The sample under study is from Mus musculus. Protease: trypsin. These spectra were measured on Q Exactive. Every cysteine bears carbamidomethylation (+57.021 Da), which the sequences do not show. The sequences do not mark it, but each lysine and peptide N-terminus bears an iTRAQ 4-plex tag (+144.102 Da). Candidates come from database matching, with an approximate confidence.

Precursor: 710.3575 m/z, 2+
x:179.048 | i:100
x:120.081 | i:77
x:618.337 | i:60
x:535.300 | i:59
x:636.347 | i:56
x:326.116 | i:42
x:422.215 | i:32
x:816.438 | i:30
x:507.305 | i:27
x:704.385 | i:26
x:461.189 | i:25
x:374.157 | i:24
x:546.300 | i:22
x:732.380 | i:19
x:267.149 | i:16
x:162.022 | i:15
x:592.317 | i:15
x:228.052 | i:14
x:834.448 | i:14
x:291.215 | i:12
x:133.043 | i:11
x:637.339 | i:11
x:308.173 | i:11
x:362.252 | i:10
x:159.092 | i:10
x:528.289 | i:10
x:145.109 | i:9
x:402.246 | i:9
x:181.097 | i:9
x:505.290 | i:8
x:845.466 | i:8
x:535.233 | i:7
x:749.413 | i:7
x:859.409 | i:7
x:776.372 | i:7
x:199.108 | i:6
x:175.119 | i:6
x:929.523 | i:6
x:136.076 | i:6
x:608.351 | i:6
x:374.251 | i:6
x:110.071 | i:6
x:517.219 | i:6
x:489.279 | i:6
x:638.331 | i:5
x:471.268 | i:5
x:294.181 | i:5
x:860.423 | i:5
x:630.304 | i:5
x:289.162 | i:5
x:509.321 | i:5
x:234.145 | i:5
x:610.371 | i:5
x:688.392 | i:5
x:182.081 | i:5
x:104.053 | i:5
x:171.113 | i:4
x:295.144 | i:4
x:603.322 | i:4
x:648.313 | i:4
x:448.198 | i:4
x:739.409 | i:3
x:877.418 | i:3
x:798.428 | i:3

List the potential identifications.
YNLTPTIFFC
Match probability: 99%

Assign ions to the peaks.
179.048 y1, 326.116 y2, 308.173 b1, 422.215 b2, 535.300 b3, 636.347 b4, 834.448 b6, 618.337 b4-H2O, 816.438 b6-H2O, 929.523 b7-H2O, 507.305 a3, 608.351 a4, 171.113 int TP-CO, 181.097 int TP-H2O, 199.108 int TP, 267.149 int FF-CO, 295.144 int FF, 120.081 imm F, 133.043 imm C(cam), 136.076 imm Y, 145.109 intact tag